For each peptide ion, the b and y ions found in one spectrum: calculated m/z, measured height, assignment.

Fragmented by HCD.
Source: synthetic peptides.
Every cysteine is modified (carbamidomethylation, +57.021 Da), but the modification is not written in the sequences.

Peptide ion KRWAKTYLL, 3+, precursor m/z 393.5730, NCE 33
132.102 999 y1
245.186 90 y2
285.203 80 b2
335.711 160 b5(2+)
386.235 150 b6(2+)
467.767 300 b7(2+)
471.283 60 b3
524.309 90 b8(2+)
542.320 290 b4
670.415 390 b5
771.462 120 b6
934.526 70 b7

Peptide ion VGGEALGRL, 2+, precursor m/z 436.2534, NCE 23
132.102 40 y1
157.097 240 b2
214.119 90 b3
343.161 130 b4
345.224 300 y3
358.208 30 y7(2+)
370.706 70 b8(2+)
386.719 20 y8(2+)
414.198 70 b5
458.309 280 y4
527.282 50 b6
529.346 500 y5
658.388 90 y6
715.410 500 y7
740.405 20 b8
772.431 999 y8

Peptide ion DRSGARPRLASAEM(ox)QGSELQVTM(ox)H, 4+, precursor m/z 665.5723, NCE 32
156.077 999 y1
303.112 180 y2
372.689 40 y6(2+)
404.160 320 y3
413.562 20 b12(3+)
456.576 290 b13(3+)
503.228 230 y4
505.588 400 b14(3+)
548.274 420 b15(3+)
567.281 410 b16(3+)
596.292 300 b17(3+)
619.839 50 b12(2+)
631.287 160 y5
639.306 699 b18(3+)
677.001 290 b19(3+)
684.361 220 b13(2+)
719.687 340 b20(3+)
725.021 30 y19(3+)
744.371 200 y6
752.710 110 b21(3+)
757.878 110 b14(2+)
786.392 140 b22(3+)
821.908 40 b15(2+)
835.404 100 b23(3+)
850.418 40 b16(2+)
873.413 90 y7
958.456 40 b18(2+)
960.445 80 y8
1017.467 120 y9

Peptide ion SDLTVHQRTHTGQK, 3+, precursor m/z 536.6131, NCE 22
147.113 50 y1
203.066 140 b2
316.150 130 b3
414.228 40 y7(2+)
417.198 50 b4
478.257 180 y8(2+)
546.786 529 y9(2+)
596.321 400 y10(2+)
646.845 999 y11(2+)
703.387 629 y12(2+)
731.363 210 b13(2+)
760.900 150 y13(2+)